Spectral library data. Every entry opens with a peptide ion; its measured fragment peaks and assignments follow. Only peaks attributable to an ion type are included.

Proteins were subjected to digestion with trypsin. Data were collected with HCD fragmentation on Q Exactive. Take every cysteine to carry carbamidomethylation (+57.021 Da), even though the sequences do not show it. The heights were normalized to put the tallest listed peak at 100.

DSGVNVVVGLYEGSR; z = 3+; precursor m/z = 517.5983
136.0750	100	Imm-Y
175.1182	45	y1
244.1281	65	int SGV
319.1717	35	y3
448.2107	34	y4
473.1951	17	b5
572.2653	45	b6
611.2735	69	y5
671.3322	17	b7
781.3791	77	y7
880.4472	51	y8
Confidence in the match: 0.99

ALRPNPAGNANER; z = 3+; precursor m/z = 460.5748
157.1325	9	a2
175.1182	19	y1
185.1271	6	b2
212.1010	5	int PN
276.6656	6	b5^2
325.1907	14	b6^2
352.1954	4	b7-NH3^2
414.6985	5	y8^2
418.1995	6	y3
489.2394	11	y4
552.3221	100	b5
598.2916	5	y11^2
603.2817	12	y5
643.2742	15	y6-NH3
660.3021	81	y6
731.3423	10	y7
777.4281	4	b8
Confidence in the match: 0.99

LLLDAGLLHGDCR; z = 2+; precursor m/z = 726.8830
110.0711	6	Imm-H
175.1181	15	y1
199.1794	67	a2
201.1227	12	int LD-CO
227.1742	77	b2
229.1166	8	int LD
242.1486	9	int AGL
300.1544	11	int LDA
335.1478	100	y2
342.2000	9	int LLD
357.1746	10	int LDAG
413.2383	13	int LLDA
455.2845	12	b4
464.2260	9	y8^2
499.7428	35	y9^2
507.1956	39	y4
557.2543	16	y10^2
583.3424	19	b6
613.7981	64	y11^2
644.2523	64	y5
670.3400	21	y12^2
696.4281	13	b7
717.8798	10	p-H2O^2
757.3365	57	y6
870.4207	14	y7
927.4427	54	y8
998.4759	35	y9
1113.5034	46	y10
1118.6144	23	b11
1226.5880	34	y11
Confidence in the match: 0.99

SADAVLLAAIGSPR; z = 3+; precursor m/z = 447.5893
131.0810	22	a2
157.1326	11	int LA-CO
159.0756	15	b2
171.1122	2	int AV
175.1178	7	y1
185.1273	3	int LA
187.0700	5	int AD
255.1441	16	y2-NH3
265.1567	6	y5^2
272.1682	3	y2
274.1017	6	b3
284.1950	2	int AVL
286.1388	9	int DAV
327.1272	6	b4-H2O
345.1388	9	b4
359.2029	11	y3
398.2123	10	y4-H2O
416.2227	100	y4
426.1973	10	b5-H2O
444.2066	16	b5
529.3063	43	y5
539.2783	10	b6-H2O
557.2868	13	b6
600.3425	34	y6
670.3696	13	b7
671.3789	36	y7
723.3951	5	b8-H2O
741.4039	7	b8
784.4579	10	y8
Confidence in the match: 0.99